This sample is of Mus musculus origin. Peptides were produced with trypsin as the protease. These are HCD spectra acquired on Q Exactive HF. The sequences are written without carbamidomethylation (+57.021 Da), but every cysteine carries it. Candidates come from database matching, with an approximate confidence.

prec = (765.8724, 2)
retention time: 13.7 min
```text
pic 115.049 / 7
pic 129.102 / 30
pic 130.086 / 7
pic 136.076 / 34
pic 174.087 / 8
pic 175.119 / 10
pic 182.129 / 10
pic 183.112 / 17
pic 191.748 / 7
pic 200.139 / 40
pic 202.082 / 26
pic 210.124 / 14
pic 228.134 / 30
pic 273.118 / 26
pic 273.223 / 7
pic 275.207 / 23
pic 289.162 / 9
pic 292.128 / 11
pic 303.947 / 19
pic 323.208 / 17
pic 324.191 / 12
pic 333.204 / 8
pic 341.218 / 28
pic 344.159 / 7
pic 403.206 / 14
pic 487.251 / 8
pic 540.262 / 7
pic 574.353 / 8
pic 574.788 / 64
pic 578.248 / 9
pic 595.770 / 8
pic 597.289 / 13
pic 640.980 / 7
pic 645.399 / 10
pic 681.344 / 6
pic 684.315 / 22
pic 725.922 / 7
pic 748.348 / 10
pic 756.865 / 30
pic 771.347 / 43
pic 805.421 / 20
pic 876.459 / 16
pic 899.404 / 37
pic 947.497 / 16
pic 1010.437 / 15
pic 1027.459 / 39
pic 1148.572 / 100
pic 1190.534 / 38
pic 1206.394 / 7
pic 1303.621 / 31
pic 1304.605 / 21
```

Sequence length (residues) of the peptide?
13 residues.

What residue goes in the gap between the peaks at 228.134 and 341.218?
For a gap of 113.084, the match is leucine or isoleucine (L/I), with residue mass 113.084.

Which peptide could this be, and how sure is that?
QVLYQQSSGHNNR (99%)

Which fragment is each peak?
136.076 imm. Y, 175.119 y(1), 200.139 a(2), 210.124 b(2)-H2O, 228.134 b(2), 289.162 y(2), 292.128 int YQ, 323.208 b(3)-H2O, 324.191 b(3)-NH3, 341.218 b(3), 344.159 int QQS, 403.206 y(3), 487.251 b(4)-NH3, 540.262 y(4), 595.770 y(10)²⁺, 597.289 y(5), 684.315 y(6), 756.865 precursor-H2O²⁺, 771.347 y(7), 899.404 y(8), 1010.437 y(9)-NH3, 1027.459 y(9), 1190.534 y(10), 1303.621 y(11)

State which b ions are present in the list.
b2 and b3.